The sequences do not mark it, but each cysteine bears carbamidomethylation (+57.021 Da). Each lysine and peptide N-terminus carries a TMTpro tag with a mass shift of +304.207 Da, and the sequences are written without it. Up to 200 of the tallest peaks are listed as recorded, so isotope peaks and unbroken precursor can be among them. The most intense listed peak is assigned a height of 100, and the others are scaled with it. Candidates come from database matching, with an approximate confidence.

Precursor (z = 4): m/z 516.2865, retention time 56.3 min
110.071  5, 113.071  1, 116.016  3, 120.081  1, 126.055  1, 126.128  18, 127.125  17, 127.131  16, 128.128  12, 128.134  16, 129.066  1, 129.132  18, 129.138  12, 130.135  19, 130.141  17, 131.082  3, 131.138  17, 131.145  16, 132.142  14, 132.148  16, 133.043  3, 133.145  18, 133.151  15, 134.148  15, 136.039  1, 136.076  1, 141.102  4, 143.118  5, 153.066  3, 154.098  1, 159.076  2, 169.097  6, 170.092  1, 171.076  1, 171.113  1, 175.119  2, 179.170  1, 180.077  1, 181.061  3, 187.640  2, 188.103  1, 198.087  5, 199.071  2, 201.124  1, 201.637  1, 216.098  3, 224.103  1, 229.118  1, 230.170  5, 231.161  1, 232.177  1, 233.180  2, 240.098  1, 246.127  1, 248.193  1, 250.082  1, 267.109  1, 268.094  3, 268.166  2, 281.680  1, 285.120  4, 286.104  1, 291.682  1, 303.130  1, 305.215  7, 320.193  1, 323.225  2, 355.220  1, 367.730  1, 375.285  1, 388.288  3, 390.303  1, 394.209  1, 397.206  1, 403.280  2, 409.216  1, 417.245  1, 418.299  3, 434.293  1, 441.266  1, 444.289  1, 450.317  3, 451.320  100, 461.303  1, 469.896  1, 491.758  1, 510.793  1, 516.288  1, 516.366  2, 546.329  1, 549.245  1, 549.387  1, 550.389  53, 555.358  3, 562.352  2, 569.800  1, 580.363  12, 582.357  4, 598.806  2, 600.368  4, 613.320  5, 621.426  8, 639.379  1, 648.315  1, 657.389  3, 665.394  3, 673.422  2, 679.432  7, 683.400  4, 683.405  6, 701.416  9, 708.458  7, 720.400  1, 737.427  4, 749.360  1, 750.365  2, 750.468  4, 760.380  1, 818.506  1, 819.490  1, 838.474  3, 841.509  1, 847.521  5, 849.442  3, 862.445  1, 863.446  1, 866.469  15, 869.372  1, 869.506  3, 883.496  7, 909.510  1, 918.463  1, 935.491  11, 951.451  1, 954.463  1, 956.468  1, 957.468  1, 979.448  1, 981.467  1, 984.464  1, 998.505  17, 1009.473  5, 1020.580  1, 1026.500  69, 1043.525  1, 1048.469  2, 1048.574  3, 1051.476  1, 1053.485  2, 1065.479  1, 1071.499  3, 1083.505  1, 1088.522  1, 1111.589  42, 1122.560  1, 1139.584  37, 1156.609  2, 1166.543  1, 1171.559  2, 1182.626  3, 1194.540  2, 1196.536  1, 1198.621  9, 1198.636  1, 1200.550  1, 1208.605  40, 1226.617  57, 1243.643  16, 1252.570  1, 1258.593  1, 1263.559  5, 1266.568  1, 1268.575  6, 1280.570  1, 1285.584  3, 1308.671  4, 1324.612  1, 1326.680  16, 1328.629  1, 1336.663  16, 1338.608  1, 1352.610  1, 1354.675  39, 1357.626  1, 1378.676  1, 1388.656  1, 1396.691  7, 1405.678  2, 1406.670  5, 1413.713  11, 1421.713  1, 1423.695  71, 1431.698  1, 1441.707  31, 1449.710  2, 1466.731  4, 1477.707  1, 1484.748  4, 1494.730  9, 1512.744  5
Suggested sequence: RFEECISQSAVK (99%)
Modifications: only the fixed ones | Chemical formula: C77[13C]14H150N20[15N]4O27S | Backbone bonds with an ion: 10 of 11 | Organism: Rattus norvegicus | Observed mass: 2061.117 Da | Residues the ladder does not order: F2-E3
Peaks accounted for:
ion	m/z
imm F	120.08
reporter ion	126.13
reporter ion	127.13
reporter ion	127.13
reporter ion	128.13
reporter ion	128.13
reporter ion	129.13
reporter ion	129.14
reporter ion	130.14
reporter ion	130.14
internal SA-28	131.08
reporter ion	131.14
reporter ion	131.15
reporter ion	132.14
reporter ion	132.15
imm C(cam)	133.04
reporter ion	133.15
reporter ion	133.15
reporter ion	134.15
internal AV-28	143.12
internal SA	159.08
internal AV	171.11
internal SQ-28	188.10
internal SQ-18	198.09
internal IS	201.12
internal SQ	216.10
b(1)^2	231.16
internal SQS-18	285.12
internal SQS	303.13
intact tag	305.22
y(1)-17	434.29
y(1)	451.32
p^4	516.29
y(2)	550.39
y(3)	621.43
y(4)	708.46
b(3)-17	720.40
b(3)	737.43
y(5)-18	818.51
y(5)-17	819.49
a(4)	838.47
b(4)-17	849.44
b(4)	866.47
a(5)	998.51
b(5)-17	1009.47
b(5)	1026.50
a(6)	1111.59
b(6)-17	1122.56
b(6)	1139.58
a(7)	1198.62
b(7)-18	1208.61
b(7)	1226.62
y(9)-17	1308.67
a(8)	1326.68
b(8)-18	1336.66
b(8)	1354.68
a(9)	1413.71
b(9)-18	1423.70
b(9)	1441.71
a(10)	1484.75
b(10)-18	1494.73
b(10)	1512.74

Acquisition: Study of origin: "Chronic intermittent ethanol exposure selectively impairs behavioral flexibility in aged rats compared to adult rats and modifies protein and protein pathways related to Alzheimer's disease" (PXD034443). The biological material was derived from Rattus norvegicus. The sample: material: hippocampus; time: young adult (8 weeks old at start); tmt mix: ethanol gavage and water gavage rats; fraction: 3. The enzyme used for digestion was trypsin. Data acquired on Q Exactive HF.